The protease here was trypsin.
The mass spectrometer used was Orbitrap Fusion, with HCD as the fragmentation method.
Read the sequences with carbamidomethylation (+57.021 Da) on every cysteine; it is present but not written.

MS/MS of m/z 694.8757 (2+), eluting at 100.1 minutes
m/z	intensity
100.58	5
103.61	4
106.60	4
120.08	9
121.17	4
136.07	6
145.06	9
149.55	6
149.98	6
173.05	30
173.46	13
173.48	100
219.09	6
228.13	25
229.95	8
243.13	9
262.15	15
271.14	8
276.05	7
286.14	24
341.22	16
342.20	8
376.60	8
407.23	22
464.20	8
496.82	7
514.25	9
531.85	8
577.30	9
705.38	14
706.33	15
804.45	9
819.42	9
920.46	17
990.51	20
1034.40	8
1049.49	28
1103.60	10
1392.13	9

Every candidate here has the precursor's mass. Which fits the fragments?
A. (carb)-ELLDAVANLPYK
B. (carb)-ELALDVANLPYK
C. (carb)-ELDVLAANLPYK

The answer is A. Ion matches (b and y): 7 for A, 5 for B and 4 for C.

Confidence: 90%
Identified fragments:
407.23,y3+
705.38,y6+
804.45,y7+
990.51,y9+
1103.60,y10+
173.05,b1+
286.14,b2+
514.25,b4+
145.06,a1+
342.20,internal LLD
136.07,imm Y